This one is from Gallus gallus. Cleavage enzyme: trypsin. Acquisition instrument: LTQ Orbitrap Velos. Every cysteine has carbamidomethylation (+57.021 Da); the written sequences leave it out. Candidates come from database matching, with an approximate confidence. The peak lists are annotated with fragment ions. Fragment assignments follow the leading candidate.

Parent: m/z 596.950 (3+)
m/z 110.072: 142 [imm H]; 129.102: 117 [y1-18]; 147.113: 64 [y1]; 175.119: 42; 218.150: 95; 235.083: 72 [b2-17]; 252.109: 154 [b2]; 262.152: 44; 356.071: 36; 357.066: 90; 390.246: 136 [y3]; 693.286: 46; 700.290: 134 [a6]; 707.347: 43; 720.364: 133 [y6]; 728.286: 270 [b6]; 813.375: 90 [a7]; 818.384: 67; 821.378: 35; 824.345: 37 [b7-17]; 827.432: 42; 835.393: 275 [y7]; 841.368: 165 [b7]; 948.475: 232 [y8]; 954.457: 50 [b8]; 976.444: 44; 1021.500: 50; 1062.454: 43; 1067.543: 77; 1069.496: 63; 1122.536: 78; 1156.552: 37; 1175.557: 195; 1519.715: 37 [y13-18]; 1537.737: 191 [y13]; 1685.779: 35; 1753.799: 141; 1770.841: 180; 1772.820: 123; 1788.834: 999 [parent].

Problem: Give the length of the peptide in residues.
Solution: 15 amino acid residues.

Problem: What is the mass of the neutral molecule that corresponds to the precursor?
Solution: The calculation (m/z − 1.00728) × 3 returns 1787.828 Da.

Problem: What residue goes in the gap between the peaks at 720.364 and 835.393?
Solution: The separation is 115.029, consistent with aspartate (D) at residue mass 115.027.

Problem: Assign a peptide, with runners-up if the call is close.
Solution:
1) NHSHDHLLDTNDSRK	99%

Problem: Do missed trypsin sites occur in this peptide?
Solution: Yes, 1; the enzyme did not cut after R14.

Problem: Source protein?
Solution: PH-interacting protein (PHIP, F1NXP9), residues 778 to 792.